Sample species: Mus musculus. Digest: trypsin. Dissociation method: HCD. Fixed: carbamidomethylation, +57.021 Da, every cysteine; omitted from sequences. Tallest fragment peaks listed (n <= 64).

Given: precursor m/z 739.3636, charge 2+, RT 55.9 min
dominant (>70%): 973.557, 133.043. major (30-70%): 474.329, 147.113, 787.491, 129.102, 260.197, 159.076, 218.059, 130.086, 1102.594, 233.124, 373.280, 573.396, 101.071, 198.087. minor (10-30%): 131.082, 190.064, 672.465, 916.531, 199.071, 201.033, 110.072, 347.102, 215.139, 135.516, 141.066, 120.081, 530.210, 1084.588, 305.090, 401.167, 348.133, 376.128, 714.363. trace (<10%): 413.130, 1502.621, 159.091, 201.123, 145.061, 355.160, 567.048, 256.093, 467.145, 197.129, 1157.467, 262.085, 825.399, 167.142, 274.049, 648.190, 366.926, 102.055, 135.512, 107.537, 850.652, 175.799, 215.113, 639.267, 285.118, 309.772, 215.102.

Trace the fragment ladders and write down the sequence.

A neutral mass of 1476.713 Da follows from the precursor at m/z 739.3636 with charge 2+.

Take water plus a proton (19.018) as the start and read the y series from the C-terminus:
y1 147.113: +128.095 = K
y2 260.197: +113.084 = L/I
y3 373.280: +113.083 = L/I
y4 474.329: +101.049 = T
y5 573.396: +99.067 = V
y6 672.465: +99.069 = V
y7 787.491: +115.026 = D
y8 916.531: +129.040 = E
y9 973.557: +57.026 = G
y10 1102.594: +129.037 = E
End of the y ladder to MH+: 375.13 = an open gap

Beginning at a proton (1.007), read the b ions from the N-terminus:
b2 159.076: +158.069 = a gap (could be A + S, or G + T, in either order)
b4 376.128: +217.052 = a gap (could be C(+57.02) + G, in either order)

Combined: [gap 158.069][gap 217.052]EGEDVVTLLK. These steps give only the mass of each gap. I and L are not distinguished.

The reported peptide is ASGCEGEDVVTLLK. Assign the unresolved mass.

158.069 = AS (calculated 158.069)
217.052 = GC[Carbamidomethyl] (calculated 217.052)
Peptide mass: 1476.713 Da (calculated).

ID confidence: firm, 99%
Identified fragments: 147.113 [y1]; 260.197 [y2]; 373.280 [y3]; 474.329 [y4]; 573.396 [y5]; 672.465 [y6]; 787.491 [y7]; 916.531 [y8]; 973.557 [y9]; 1102.594 [y10]; 159.076 [b2]; 376.128 [b4]; 129.102 [y1-H2O]; 130.086 [y1-NH3]; 1084.588 [y10-H2O]; 141.066 [b2-H2O]; 198.087 [b3-H2O]; 131.082 [a2]; 348.133 [a4]; 145.061 [int SG]; 190.064 [int GC-CO]; 197.129 [int TL-H2O]; 201.123 [int VT]; 215.102 [int DV]; 215.139 [int TL]; 218.059 [int GC]; 305.090 [int SGC]; 347.102 [int GCE]; 401.167 [int GEDV]; 102.055 [E immonium]; 133.043 [C(cam) immonium]